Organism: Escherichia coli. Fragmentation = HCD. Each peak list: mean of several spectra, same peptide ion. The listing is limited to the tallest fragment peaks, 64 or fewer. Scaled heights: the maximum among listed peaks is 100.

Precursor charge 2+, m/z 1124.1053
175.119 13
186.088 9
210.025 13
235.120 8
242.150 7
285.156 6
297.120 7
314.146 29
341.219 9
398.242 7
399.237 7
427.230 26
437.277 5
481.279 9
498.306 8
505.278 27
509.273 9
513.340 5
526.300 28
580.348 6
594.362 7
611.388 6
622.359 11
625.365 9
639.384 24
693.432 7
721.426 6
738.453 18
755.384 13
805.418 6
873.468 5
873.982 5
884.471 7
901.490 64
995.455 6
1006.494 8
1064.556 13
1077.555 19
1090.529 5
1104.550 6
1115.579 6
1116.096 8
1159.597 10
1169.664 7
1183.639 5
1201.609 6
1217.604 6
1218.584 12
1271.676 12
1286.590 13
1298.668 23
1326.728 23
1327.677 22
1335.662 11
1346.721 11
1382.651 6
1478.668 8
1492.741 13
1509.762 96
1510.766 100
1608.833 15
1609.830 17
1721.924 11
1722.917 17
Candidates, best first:
1. GQQLVLVPNPHYPGNKPNFK, 0.99
Mods: none
Explained intensity: 69%
Source protein: Probable D,D-dipeptide-binding periplasmic protein DdpA (ddpA, P76128)
Location: 206-225
Organism: Escherichia coli
Stretches of unproven order: G1-Q2, P8-N9, P13-K16, P17-K20
Annotated peaks: y4 = 505.278; y8 = 901.490; y9 = 1064.556; y10 = 1201.609; y11 = 1298.668; y13 = 1509.762; y13++ = 755.384; y14 = 1608.833; y15 = 1721.924; b2 = 186.088; b3 = 314.146; b4 = 427.230; b5 = 526.300; b6 = 639.384; b7 = 738.453; b12 = 1346.721; y8-NH3 = 884.471; y13-NH3 = 1492.741; b3-NH3 = 297.120; b5-NH3 = 509.273; b6-NH3 = 622.359; b7-NH3 = 721.426; a4 = 399.237; a5 = 498.306; a6 = 611.388; internal PH = 235.120; internal QL = 242.150; internal QLV = 341.219; y13 isotope = 1510.766; y14 isotope = 1609.830; y15 isotope = 1722.917